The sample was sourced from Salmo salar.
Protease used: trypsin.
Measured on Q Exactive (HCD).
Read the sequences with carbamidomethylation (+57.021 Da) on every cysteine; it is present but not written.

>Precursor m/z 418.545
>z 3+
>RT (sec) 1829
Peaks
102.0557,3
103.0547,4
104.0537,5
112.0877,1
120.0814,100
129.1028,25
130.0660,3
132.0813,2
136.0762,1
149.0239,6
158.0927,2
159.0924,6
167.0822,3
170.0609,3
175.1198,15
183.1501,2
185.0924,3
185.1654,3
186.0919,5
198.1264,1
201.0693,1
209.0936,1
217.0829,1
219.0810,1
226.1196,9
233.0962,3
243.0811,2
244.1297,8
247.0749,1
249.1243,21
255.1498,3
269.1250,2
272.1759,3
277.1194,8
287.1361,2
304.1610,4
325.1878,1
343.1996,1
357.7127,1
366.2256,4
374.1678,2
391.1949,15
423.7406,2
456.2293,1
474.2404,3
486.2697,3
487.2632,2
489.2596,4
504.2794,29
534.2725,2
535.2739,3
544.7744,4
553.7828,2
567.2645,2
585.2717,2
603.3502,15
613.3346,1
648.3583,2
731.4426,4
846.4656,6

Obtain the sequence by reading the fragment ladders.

Precursor record: m/z 418.545 | charge 3+ | neutral mass 1252.613 Da.

y-ion ladder, read starting at the C-terminus, from H2O plus a proton (19.018):
y1 175.1198: +156.1020 = R
y2 304.1610: +129.0412 = E
y3 391.1949: +87.0339 = S
y4 504.2794: +113.0845 = L/I
y5 603.3502: +99.0708 = V
y6 731.4426: +128.0924 = K
y7 846.4656: +115.0230 = D
Final y -> MH+: 407.15 = a gap, not read here

What the steps support is [407.15 Da]DKVLSER; they leave the rest open. Any L could be I.

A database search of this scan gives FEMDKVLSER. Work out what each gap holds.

The gap of 407.15 is FEM, calculated 407.151.
Whole peptide: calculated 1252.612 Da, measured 1252.613.

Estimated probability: 99%
Annotation: immonium E = 102.0557, immonium M = 104.0537, immonium R-17 = 112.0877, immonium F = 120.0814, y1-17 = 158.0927, y1 = 175.1198, int. SE = 217.0829, int. MD-28 = 219.0810, y4-17^2 = 244.1297, int. MD = 247.0749, a2 = 249.1243, b2 = 277.1194, y2-17 = 287.1361, y2 = 304.1610, int. DKV = 343.1996, y6-17^2 = 357.7127, y6^2 = 366.2256, y3-17 = 374.1678, y3 = 391.1949, y7^2 = 423.7406, int. MDKV = 474.2404, y4-18 = 486.2697, y8^2 = 489.2596, y4 = 504.2794, y9-18^2 = 544.7744, y9^2 = 553.7828, y5 = 603.3502, y6 = 731.4426, y7 = 846.4656